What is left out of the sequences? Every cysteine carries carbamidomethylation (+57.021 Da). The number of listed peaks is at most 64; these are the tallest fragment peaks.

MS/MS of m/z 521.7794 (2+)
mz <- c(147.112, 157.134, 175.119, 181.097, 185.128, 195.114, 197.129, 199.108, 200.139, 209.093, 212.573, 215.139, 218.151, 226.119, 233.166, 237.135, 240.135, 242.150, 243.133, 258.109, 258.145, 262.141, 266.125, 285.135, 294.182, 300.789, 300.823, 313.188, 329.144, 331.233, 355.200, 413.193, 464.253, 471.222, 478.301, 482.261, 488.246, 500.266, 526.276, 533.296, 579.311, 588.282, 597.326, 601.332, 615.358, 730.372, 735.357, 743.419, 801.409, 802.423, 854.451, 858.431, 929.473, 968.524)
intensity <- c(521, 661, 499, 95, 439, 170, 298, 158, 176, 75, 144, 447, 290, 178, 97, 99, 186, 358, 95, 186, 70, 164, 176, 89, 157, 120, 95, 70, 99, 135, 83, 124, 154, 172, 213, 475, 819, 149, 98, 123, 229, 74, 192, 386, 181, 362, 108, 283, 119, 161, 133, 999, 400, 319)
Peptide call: LAGAELPTDR
Confidence in the match: very high, 99%
Other possibilities: nothing close
Modifications: none
Calculated mass: 1041.5455 Da
Explained intensity: 46%
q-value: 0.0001
Precursor neutral mass: 1041.544 Da
Order taken from the database: P7-D9
Fragment ions: 157.134 a2, 175.119 y1, 181.097 internal PT-H2O, 185.128 b2, 199.108 internal PT, 242.150 b3, 258.109 internal GAE, 313.188 b4, 329.144 internal AGAE, 471.222 y4-NH3, 488.246 y4, 601.332 y5, 730.372 y6, 801.409 y7, 858.431 y8, 929.473 y9
Another precursor seems to contribute: ELKEPPQGAHFLAK (3+, m/z 522.29): 147.112 y1, 218.151 y2, 243.133 b2, 331.233 y3, 478.301 y4, 597.326 b5, 615.358 y5, 743.419 y7, 968.524 y9

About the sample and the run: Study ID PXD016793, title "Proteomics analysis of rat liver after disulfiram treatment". Species of origin: Rattus norvegicus. Liver homogenized in sodium deoxycholate buffer, reduced/alkylated (TCEP, chloroacetamide), trypsin digested, SDB-RPS StageTip cleanup; nanoLC C18 120 min gradient, Q Exactive HF-X DDA top20 HCD positive mode; MaxQuant LFQ. Proteins were proteolysed with trypsin. MS/MS fragmentation: HCD.